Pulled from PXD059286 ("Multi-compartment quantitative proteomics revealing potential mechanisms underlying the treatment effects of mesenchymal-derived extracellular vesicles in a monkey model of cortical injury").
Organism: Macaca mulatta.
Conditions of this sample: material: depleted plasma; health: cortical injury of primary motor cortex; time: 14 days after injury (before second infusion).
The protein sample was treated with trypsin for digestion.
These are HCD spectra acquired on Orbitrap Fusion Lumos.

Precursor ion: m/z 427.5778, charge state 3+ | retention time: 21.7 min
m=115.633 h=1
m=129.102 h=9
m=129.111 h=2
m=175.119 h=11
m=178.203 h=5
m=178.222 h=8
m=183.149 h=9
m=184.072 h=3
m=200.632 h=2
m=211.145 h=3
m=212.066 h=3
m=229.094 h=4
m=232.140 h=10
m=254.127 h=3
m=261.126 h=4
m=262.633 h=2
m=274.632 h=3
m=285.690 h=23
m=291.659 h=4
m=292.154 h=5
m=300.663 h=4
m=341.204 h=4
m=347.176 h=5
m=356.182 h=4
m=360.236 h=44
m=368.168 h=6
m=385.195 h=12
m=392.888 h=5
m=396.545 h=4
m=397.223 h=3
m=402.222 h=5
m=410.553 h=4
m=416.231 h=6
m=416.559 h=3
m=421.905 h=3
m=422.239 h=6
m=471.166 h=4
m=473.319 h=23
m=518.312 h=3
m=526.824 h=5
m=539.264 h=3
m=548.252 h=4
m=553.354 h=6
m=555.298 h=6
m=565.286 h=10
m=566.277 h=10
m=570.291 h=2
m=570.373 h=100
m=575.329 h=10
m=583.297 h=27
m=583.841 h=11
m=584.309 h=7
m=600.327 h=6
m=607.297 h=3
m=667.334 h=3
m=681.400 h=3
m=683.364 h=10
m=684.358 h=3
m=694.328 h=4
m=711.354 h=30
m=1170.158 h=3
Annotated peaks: 175.12 -> y1; 232.14 -> y2; 360.24 -> y3; 473.32 -> y4; 570.37 -> y5; 285.69 -> y5^2; 526.82 -> y9^2; 583.84 -> y10^2; 229.09 -> b2; 385.20 -> b3; 583.30 -> b5; 292.15 -> b5^2; 711.35 -> b6; 356.18 -> b6^2; 553.35 -> y5-NH3; 681.40 -> y6-NH3; 341.20 -> y6-NH3^2; 518.31 -> y9-NH3^2; 575.33 -> y10-NH3^2; 212.07 -> b2-NH3; 368.17 -> b3-NH3; 565.29 -> b5-H2O; 566.28 -> b5-NH3; 694.33 -> b6-NH3; 347.18 -> b6-H2O^2; 555.30 -> a5; 683.36 -> a6; 421.91 -> precursor-NH3^3; 183.15 -> internal PL-CO; 211.15 -> internal PL
Candidates:
* NNRPTQPLKGR, 99%
PTMs: none; Theoretical neutral mass: 1279.7109 Da; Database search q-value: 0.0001; Neutral mass: 1279.712 Da; Order not shown by the fragments: P4-T5